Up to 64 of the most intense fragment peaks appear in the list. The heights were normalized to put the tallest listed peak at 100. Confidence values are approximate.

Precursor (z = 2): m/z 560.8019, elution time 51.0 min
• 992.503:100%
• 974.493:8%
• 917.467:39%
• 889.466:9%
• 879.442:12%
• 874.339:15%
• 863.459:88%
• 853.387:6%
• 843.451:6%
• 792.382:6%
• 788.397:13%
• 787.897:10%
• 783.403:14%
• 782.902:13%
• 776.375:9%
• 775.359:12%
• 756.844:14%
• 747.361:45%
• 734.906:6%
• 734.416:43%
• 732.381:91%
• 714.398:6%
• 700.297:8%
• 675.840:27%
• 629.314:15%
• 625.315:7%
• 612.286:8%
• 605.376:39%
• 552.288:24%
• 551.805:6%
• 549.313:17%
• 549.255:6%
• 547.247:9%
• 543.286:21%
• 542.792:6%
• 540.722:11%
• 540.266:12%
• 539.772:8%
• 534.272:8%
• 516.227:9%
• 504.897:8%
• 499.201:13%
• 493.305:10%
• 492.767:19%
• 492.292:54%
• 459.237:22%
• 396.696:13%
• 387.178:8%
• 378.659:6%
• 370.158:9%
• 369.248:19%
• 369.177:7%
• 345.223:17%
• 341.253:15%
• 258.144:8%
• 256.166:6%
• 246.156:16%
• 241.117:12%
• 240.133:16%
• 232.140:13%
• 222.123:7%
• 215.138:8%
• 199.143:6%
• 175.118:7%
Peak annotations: 175.118 y1+ +R; 232.140 y2+ +G; 345.223 y3+ +L; 492.292 y4+ +F; 605.376 y5+ +I; 734.416 y6+ +E; 863.459 y7+ +E; 992.503 y8+ +E; 258.144 b2+ +KE; 516.227 b4+ +EE; 629.314 b5+ +I; 776.375 b6+ +F; 889.466 b7+ +L; 974.493 y8-H2O+; 240.133 b2-H2O+; 241.117 b2-NH3+; 369.177 b3-H2O+; 370.158 b3-NH3+; 499.201 b4-NH3+; 612.286 b5-NH3+; 552.288 precursor-NH3++
Hits:
* KEEEIFLGR [99%]
Modifications: none
Molecular formula: C50H81N13O16
Mass error: -2.8 ppm
Matched intensity: 45%
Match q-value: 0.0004

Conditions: Protease for the digest: trypsin. Instrument = LTQ Orbitrap Velos; fragmentation = CID.